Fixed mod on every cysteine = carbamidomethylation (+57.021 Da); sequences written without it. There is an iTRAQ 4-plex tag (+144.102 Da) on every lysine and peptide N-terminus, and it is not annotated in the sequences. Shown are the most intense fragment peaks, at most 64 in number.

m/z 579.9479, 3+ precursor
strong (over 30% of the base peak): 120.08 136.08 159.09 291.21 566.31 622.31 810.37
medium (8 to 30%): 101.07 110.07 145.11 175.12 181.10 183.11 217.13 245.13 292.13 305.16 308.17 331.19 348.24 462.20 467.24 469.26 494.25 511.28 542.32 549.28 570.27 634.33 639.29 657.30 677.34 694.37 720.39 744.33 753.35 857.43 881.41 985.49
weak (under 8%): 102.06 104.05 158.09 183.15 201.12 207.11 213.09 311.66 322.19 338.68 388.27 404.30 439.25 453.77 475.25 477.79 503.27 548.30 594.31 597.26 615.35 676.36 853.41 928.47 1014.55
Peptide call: WYQMGAYQPFFR (0.99)
Precursor error: -2.1 ppm
Intensity explained: 68%
Bonds covered: 11 of 11
Source protein: Neutral alpha-glucosidase AB (Ganab, Q8BHN3)
Location: 663-674
Protein's organism: Mus musculus
Neutral mass: 1736.822 Da
Order taken from the database: none
Fragment ions: y1 = 175.12, y2 = 322.19, y3 = 469.26, y4 = 566.31, y5 = 694.37, y6 = 857.43, y7 = 928.47, y8 = 985.49, b1 = 331.19, b2 = 494.25, b3 = 622.31, b4 = 753.35, b5 = 810.37, b6 = 881.41, y1-NH3 = 158.09, y2-NH3 = 305.16, y4-H2O = 548.30, y4-NH3 = 549.28, y5-NH3 = 677.34, a3 = 594.31, a6 = 853.41, internal PF-CO = 217.13, internal PF = 245.13, internal YQ = 292.13, imm(Q) = 101.07, imm(M) = 104.05, imm(F) = 120.08, imm(Y) = 136.08, imm(W) = 159.09, intact tag = 145.11

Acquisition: Sample organism: Mus musculus. Sample conditions: material: sperm; itraq mix: Cmtm4 knockout and wild type. Digestion protease: trypsin. Note that the instrument was Q Exactive.